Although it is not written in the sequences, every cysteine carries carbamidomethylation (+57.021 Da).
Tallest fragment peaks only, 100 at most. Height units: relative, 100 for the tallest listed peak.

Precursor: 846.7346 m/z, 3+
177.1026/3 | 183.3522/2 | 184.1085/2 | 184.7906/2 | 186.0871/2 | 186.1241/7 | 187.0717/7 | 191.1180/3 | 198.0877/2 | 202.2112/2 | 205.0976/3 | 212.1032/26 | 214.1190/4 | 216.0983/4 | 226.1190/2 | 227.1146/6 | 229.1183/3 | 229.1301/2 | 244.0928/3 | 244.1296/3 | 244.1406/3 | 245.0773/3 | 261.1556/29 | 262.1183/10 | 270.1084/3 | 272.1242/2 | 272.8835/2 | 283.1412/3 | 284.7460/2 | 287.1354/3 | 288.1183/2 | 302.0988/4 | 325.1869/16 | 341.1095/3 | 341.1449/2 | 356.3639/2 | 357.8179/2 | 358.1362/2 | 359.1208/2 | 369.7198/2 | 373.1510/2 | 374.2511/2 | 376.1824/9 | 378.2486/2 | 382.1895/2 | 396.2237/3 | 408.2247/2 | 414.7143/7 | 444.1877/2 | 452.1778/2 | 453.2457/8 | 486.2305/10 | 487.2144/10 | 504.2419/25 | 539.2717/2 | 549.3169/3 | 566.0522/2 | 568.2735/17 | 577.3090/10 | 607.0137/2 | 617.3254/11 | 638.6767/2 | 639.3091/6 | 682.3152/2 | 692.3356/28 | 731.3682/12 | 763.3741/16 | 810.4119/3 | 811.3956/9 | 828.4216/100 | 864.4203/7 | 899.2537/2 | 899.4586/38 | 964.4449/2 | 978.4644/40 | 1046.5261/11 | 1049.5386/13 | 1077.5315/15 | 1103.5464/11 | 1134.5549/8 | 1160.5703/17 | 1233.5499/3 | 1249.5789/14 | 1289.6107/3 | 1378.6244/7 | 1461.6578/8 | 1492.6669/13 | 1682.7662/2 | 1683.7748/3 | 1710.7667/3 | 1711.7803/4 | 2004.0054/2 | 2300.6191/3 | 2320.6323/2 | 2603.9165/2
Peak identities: 261.1556 (y2 +NK), 376.1824 (y3 +D), 504.2419 (y4 +Q), 617.3254 (y5 +I), 731.3682 (y6 +N), 828.4216 (y7 +P), 414.7143 (y7++), 899.4586 (y8 +A), 1046.5261 (y9 +F), 1103.5464 (y10 +G), 1160.5703 (y11 +G), 1289.6107 (y12 +E), 1461.6578 (y14 +GD), 244.1406 (b2 +SR), 577.3090 (b5 +YGI), 692.3356 (b6 +D), 763.3741 (b7 +A), 382.1895 (b7++), 864.4203 (b8 +T), 978.4644 (b9 +N), 1077.5315 (b10 +V), 539.2717 (b10++), 1134.5549 (b11 +G), 1249.5789 (b12 +D), 1378.6244 (b13 +E), 1492.6669 (b15 +GG), 1710.7667 (b17 +FA), 244.1296 (y2-NH3), 486.2305 (y4-H2O), 487.2144 (y4-NH3), 810.4119 (y7-H2O), 811.3956 (y7-NH3), 227.1146 (b2-NH3), 549.3169 (a5), 1049.5386 (a10), 1682.7662 (a17), 177.1026 (GF-CO internal), 184.1085 (PN-CO internal), 186.1241 (NV-CO internal), 187.0717 (DA internal), 198.0877 (TN-H2O internal), 205.0976 (GF internal), 212.1032 (PN internal), 214.1190 (NV internal), 216.0983 (TN internal), 229.1183 (ID internal), 244.0928 (QD internal), 245.0773 (DE internal), 262.1183 (GGF internal), 270.1084 (DAT-H2O internal), 272.1242 (VGD internal), 283.1412 (APN internal), 287.1354 (ATN internal), 288.1183 (DAT internal), 302.0988 (GDE internal), 325.1869 (PNI internal), 358.1362 (QDN internal), 359.1208 (GDEG internal), 396.2237 (APNI internal), 453.2457 (PNIQ internal), 568.2735 (PNIQD internal), 682.3152 (PNIQDN internal), 1683.7748 (a17 isotope), 1711.7803 (b17 isotope)
Putative IDs:
1. SRYGIDATNVGDEGGFAPNIQDNK | 99%
Mods: none; Monoisotopic mass: 2537.1783 Da; Precursor mass error: +1.5 ppm; Intensity explained: 90%; Bonds covered: 19 of 23; Precursor neutral mass: 2537.182 Da; Order not fixed by the main ion series: S1-R2, Y3-I5, N23-K24

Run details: The peptides come from proteins digested with trypsin. Instrument used: Q Exactive.